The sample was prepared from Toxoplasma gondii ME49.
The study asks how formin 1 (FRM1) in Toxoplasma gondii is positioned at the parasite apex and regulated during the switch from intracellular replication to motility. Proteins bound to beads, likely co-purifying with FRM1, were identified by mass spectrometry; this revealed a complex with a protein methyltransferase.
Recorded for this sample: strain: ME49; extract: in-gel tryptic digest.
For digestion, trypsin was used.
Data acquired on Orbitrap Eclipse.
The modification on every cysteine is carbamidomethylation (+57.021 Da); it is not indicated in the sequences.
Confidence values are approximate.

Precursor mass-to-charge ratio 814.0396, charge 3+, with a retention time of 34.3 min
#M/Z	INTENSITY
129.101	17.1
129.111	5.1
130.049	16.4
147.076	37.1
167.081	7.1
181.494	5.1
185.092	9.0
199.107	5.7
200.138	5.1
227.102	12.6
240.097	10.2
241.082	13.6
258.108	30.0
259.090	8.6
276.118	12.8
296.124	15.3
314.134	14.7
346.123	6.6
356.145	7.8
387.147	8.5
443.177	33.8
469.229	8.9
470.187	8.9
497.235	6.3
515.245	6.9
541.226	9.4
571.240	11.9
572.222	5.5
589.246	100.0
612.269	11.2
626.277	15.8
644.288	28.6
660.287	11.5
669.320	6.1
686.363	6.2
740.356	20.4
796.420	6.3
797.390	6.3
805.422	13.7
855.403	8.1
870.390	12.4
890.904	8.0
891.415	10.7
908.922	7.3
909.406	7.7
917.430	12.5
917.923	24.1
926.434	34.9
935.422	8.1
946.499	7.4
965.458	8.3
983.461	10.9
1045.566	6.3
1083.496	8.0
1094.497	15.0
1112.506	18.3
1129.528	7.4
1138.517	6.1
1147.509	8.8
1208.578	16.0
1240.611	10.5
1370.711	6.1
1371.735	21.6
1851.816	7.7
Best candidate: EGAKEEPELEKPEENAAPSEEQ (confidence 0.99)
PTMs: none; Theoretical neutral mass: 2439.0925 Da; Intensity explained: 73%; From protein: AP2 domain transcription factor AP2X-7 (AP2X7, S8GDK2); Location: 1848-1869; Taxon: Toxoplasma gondii
Peak annotations: y1-NH3 130.049; y1 147.076; b4-NH3++ 185.092; internal EP-CO 199.107; internal AK 200.138; internal EP 227.102; b3-H2O 240.097; b3 258.108; y2-NH3 259.090; y2 276.118; b6-NH3++ 314.134; internal SEE 346.123; internal EEP 356.145; y3-H2O 387.147; internal PSEE 443.177; internal EPEL 469.229; internal PEEN 470.187; b5-H2O 497.235; b5 515.245; internal PEENA 541.226; y5-H2O 571.240; y5-NH3 572.222; y5 589.246; b6-H2O 626.277; b6 644.288; y6 660.287; b12++ 669.320; b15++ 855.403; b8 870.390; b16++ 890.904; b17-H2O++ 917.430; b17-NH3++ 917.923; b17++ 926.434; b9-H2O 965.458; b9 983.461; y19-NH3++ 1083.496; b10-H2O 1094.497; b10 1112.506; b21-H2O++ 1138.517; b21++ 1147.509; b11 1240.611